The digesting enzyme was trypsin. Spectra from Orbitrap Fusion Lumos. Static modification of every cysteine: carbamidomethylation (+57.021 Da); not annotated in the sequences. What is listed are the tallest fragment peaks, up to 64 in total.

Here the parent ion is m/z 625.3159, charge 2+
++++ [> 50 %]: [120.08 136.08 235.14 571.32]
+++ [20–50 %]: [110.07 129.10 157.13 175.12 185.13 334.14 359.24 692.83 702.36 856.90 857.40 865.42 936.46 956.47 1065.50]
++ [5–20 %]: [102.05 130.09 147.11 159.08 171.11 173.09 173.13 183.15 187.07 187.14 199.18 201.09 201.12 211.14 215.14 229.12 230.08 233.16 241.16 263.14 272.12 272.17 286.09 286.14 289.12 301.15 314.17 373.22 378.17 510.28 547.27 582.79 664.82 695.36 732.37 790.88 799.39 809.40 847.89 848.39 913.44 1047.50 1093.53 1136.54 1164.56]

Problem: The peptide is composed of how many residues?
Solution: 11 amino acid residues.

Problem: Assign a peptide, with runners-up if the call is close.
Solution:
#1 IAEAYMPDAIR [99%]

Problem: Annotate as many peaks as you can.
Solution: immonium E at 102.05, immonium Y at 136.08, a2 at 157.13, y1 at 175.12, b2 at 185.13, int(AEA) at 272.12, b3 at 314.17, y3 at 359.24, y5 at 571.32, y6 at 702.36, y7-NH3 at 848.39, y7 at 865.42, y8 at 936.46, y9 at 1065.50, y10 at 1136.54

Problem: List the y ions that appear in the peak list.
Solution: y1, y3, y5, y6, y7, y8, y9 and y10.

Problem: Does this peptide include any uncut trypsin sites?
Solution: Zero.

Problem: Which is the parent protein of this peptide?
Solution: Uncharacterized protein (CTM50_10640, A0A246EWT4), residues 44 to 54 (not unique: other genes encoding it, 12).